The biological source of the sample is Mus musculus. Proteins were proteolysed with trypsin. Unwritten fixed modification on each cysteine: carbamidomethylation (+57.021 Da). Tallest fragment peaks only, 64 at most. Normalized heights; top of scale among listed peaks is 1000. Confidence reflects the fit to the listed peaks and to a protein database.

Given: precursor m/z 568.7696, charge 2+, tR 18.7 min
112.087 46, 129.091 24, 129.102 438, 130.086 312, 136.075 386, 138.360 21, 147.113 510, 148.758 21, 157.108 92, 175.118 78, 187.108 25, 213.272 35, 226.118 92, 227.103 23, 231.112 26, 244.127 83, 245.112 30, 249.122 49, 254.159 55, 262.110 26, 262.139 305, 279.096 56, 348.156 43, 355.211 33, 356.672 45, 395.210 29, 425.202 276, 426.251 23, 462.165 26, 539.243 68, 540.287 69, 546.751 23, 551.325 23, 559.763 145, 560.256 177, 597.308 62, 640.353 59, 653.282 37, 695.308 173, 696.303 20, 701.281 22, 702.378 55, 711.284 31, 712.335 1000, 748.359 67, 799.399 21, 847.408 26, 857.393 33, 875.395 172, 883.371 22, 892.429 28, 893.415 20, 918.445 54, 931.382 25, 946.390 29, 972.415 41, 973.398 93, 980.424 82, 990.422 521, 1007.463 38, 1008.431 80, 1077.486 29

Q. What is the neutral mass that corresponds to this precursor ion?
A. By the relation M = (m/z − 1.00728) × 2, M is 1135.525 Da.

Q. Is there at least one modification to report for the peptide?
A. No, none.

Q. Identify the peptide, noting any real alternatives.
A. RPTANGDYDK (prob. 0.99)

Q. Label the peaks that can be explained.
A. 147.113 is y1, 262.139 is y2, 425.202 is y3, 711.284 is y6, 883.371 is y8, 980.424 is y9, 254.159 is b2, 355.211 is b3, 426.251 is b4, 540.287 is b5, 597.308 is b6, 712.335 is b7, 356.672 is b7(2+), 875.395 is b8, 990.422 is b9, 129.102 is y1-H2O, 130.086 is y1-NH3, 244.127 is y2-H2O, 245.112 is y2-NH3, 695.308 is b7-NH3, 348.156 is b7-NH3(2+), 857.393 is b8-H2O, 972.415 is b9-H2O, 973.398 is b9-NH3, 847.408 is a8, 559.763 is precursor-H2O(2+), 560.256 is precursor-NH3(2+), 279.096 is internal-DY, 112.087 is Imm-R-NH3, 136.075 is Imm-Y

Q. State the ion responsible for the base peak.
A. The signal at m/z 712.335 is annotated b7: the first 7 residues (RPTANGD), charge 1+.

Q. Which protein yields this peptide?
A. Claudin-5 (Cldn5, O54942), residues 205 to 214.

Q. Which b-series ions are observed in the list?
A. b2, b3, b4, b5, b6, b7, b8 and b9.

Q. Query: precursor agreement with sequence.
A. Error -1.0 ppm vs. calculated m/z 568.7702.